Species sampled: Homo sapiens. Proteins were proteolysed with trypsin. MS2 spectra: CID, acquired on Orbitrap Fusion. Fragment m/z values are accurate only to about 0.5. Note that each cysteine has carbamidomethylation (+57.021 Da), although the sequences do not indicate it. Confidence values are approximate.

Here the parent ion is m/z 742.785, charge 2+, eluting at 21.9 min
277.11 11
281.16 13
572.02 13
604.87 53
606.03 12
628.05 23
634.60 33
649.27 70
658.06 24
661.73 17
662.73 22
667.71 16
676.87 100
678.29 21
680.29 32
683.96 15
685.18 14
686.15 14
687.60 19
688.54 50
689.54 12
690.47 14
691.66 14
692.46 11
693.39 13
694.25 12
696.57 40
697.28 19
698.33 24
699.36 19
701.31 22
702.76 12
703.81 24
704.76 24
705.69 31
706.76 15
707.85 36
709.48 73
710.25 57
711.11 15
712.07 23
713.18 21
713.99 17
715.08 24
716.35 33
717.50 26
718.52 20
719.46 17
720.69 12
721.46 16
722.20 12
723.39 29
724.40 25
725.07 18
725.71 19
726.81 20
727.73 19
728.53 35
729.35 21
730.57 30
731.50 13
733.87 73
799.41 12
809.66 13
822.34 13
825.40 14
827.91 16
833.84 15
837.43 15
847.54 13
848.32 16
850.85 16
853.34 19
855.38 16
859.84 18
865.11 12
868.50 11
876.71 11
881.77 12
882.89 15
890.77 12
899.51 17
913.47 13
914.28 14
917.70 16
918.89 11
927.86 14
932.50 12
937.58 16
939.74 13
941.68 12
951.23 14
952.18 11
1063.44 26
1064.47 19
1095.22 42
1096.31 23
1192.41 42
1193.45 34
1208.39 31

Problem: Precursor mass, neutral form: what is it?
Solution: Neutral mass: 1483.555 Da; formula: (m/z − 1.00728) × 2.

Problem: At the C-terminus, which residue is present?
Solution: Residue: asparagine (N).

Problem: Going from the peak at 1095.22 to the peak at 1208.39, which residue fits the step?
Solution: The step is 113.17; leucine or isoleucine (L/I) has residue mass 113.08 and matches it.

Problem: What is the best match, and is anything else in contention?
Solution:
#1 YILSCHCEECN (prob. 0.99)

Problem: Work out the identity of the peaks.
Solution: 277.11 [b2], 604.87 [y9^2+], 676.87 [b10^2+], 733.87 [prec-H2O^2+], 848.32 [y6], 1063.44 [b8], 1064.47 [b8 isotope], 1095.22 [y8], 1096.31 [y8 isotope], 1192.41 [b9], 1193.45 [b9 isotope], 1208.39 [y9]

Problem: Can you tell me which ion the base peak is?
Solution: m/z 676.87: b10^2+, the first 10 residues (YILSCHCEEC), charge 2+.